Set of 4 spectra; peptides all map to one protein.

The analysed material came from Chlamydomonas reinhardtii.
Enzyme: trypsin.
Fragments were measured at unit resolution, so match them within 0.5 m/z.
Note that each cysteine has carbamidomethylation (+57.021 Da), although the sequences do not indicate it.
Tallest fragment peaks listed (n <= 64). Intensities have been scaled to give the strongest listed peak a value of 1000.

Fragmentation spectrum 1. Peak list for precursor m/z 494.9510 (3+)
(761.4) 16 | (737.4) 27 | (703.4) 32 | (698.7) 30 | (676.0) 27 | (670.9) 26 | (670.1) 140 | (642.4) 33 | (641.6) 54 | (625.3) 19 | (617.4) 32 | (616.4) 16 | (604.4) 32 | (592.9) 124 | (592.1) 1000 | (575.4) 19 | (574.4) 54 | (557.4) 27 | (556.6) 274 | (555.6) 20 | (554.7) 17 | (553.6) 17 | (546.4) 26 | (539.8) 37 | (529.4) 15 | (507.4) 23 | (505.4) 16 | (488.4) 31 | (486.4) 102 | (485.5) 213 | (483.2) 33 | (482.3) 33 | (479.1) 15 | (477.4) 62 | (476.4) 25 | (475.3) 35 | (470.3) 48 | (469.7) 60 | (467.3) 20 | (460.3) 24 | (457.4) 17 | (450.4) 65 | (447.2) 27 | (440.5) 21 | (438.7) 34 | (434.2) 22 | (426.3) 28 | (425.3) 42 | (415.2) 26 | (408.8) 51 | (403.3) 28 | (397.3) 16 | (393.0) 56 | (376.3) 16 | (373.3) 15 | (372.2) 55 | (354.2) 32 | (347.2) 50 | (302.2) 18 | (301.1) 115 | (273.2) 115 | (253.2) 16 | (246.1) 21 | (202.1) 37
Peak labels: 470.3 -> y4 | 450.4 -> y8++ | 556.6 -> y10++ | 592.1 -> y11++ | 670.1 -> y13++ | 202.1 -> b3 | 301.1 -> b4 | 372.2 -> b5 | 507.4 -> b11++ | 354.2 -> b5-H2O | 273.2 -> a4
Assignment: SGGVALVDTGRPVVR (0.99)

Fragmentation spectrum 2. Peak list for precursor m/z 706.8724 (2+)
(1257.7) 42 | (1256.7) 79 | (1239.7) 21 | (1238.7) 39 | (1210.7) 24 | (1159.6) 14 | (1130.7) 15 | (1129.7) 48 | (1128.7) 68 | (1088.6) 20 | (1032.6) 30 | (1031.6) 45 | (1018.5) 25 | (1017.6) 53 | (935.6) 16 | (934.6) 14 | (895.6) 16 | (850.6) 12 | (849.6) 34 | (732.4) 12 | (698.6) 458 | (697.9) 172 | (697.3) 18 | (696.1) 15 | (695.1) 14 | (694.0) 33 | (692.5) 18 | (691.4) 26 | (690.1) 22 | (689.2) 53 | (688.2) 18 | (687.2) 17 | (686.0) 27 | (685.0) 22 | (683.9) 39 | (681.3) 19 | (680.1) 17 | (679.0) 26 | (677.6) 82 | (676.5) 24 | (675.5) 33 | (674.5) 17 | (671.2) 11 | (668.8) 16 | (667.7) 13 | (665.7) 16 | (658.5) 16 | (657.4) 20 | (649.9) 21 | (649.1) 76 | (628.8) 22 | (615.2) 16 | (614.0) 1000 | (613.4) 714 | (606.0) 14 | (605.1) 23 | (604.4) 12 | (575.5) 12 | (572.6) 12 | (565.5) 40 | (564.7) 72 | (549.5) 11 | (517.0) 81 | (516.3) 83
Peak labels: 849.6 -> y9 | 1017.6 -> y11 | 1088.6 -> y12 | 1256.7 -> y14 | 1210.7 -> a14 | 697.9 -> parent-H2O++ | 850.6 -> y9 iso1 | 1018.5 -> y11 iso1 | 1257.7 -> y14 iso1
Assignment: RPAAPAPAYGGSAAR (0.99)

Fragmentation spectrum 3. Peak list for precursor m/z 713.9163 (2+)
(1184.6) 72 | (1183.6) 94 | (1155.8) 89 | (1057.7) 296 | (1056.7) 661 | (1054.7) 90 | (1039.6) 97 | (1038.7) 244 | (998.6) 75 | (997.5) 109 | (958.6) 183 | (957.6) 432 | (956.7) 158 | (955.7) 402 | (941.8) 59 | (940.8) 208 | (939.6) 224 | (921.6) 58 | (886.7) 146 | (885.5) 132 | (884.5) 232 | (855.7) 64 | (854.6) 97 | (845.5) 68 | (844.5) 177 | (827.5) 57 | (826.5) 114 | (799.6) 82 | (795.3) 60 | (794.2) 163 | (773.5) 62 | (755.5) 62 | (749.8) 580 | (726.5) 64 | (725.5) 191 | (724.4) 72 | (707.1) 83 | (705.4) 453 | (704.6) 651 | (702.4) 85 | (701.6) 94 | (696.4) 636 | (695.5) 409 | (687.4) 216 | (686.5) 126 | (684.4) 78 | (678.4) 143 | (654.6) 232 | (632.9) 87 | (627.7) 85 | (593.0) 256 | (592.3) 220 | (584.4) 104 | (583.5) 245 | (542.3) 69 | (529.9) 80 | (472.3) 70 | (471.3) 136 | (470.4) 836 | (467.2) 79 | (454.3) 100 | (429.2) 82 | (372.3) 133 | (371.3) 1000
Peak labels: 371.3 -> y3 | 470.4 -> y4 | 583.5 -> y5 | 654.6 -> y6 | 725.5 -> y7 | 854.6 -> y8 | 955.7 -> y9 | 1054.7 -> y10 | 1155.8 -> y11 | 773.5 -> b8 | 844.5 -> b9 | 957.6 -> b10 | 1056.7 -> b11 | 454.3 -> b5-H2O | 684.4 -> b7-H2O | 755.5 -> b8-H2O | 826.5 -> b9-H2O | 939.6 -> b10-H2O | 1038.7 -> b11-H2O | 704.6 -> parent-H2O++ | 372.3 -> y3 iso1 | 471.3 -> y4 iso1 | 584.4 -> y5 iso1 | 726.5 -> y7 iso1 | 845.5 -> b9 iso1 | 855.7 -> y8 iso1 | 956.7 -> y9 iso1 | 958.6 -> b10 iso1 | 1039.6 -> b11-H2O iso1 | 1057.7 -> b11 iso1
Assignment: TGITVTEAALVPVR (0.99)

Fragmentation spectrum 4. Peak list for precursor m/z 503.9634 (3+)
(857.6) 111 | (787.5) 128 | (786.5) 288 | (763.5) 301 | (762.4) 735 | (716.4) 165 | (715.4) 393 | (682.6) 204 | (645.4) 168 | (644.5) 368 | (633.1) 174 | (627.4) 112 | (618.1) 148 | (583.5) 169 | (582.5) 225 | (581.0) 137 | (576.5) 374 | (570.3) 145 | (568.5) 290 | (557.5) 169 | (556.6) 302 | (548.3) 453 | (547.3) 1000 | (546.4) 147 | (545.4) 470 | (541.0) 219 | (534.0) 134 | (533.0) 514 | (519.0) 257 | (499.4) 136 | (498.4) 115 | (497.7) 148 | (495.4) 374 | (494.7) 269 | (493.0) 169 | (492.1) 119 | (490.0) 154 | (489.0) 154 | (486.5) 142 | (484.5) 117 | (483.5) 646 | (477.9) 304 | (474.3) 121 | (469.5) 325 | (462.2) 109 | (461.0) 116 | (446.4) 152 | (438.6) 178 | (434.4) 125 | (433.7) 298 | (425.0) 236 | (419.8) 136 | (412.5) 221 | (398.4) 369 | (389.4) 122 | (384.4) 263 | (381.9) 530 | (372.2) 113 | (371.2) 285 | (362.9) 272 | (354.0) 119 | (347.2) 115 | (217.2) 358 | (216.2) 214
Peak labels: 347.2 -> y3 | 446.4 -> y4 | 545.4 -> y5 | 644.5 -> y6 | 715.4 -> y7 | 786.5 -> y8 | 857.6 -> y9 | 477.9 -> y10++ | 570.3 -> y12++ | 371.2 -> b3 | 499.4 -> b4 | 362.9 -> b7++ | 398.4 -> b8++ | 433.7 -> b9++ | 483.5 -> b10++ | 533.0 -> b11++ | 582.5 -> b12++ | 618.1 -> b13++ | 682.6 -> b14++ | 627.4 -> y6-NH3 | 546.4 -> y5 iso1 | 645.4 -> y6 iso1 | 716.4 -> y7 iso1 | 787.5 -> y8 iso1
Assignment: RVDKGPAAAVVVAEK (0.99)

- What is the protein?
  V-SNARE coiled-coil homology domain-containing protein (CHLRE_12g558250v5, A0A2K3D5P0).

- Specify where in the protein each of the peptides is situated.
  TGITVTEAALVPVR (453-466), SGGVALVDTGRPVVR (674-688), RVDKGPAAAVVVAEK (1105-1119), RPAAPAPAYGGSAAR (1316-1330).

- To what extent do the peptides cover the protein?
  Coverage: 59 of 1452 residues, 4%.